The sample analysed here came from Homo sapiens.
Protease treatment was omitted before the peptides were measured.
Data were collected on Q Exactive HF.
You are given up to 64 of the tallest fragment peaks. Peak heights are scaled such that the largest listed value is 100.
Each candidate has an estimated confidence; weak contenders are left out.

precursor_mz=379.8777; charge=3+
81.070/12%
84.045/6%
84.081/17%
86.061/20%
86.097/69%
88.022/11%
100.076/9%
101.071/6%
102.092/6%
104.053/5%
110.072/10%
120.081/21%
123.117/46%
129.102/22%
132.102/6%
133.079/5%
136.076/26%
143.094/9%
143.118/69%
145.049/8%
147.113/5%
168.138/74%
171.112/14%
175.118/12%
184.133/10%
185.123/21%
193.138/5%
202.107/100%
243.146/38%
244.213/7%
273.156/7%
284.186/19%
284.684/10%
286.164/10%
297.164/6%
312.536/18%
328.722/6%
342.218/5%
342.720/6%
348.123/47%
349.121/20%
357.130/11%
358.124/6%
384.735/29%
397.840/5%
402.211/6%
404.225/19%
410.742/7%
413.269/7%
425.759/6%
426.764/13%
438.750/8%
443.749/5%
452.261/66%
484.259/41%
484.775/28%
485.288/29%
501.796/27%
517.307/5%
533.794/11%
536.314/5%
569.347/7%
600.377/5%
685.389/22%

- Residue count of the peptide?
  9 amino acid residues.

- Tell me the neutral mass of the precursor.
  The m/z less the proton mass (1.00728), all multiplied by 3, is 1136.611 Da.

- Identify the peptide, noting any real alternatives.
  - AVM[Oxidation]RFLTQR, 99%

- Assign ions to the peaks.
  * 84.045 = immonium Q-NH3
* 86.097 = immonium L/I
* 101.071 = immonium Q
* 104.053 = immonium M
* 120.081 = immonium F
* 143.118 = a2
* 171.112 = b2
* 175.118 = y1
* 404.225 = y3
* 410.742 = y6++
* 452.261 = y7-CH4SO++
* 484.259 = y7++
* 501.796 = y8-CH4SO++
* 517.307 = y4
* 533.794 = y8++

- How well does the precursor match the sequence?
  The m/z should be 379.8781 in theory, so the error is -1.0 ppm.

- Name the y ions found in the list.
  y1, y3, y4, y6, y7 and y8.

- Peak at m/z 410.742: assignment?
  m/z: 410.742 | Ion: y6++ | Description: the last 6 residues (RFLTQR), charge 2+

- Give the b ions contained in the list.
  b2.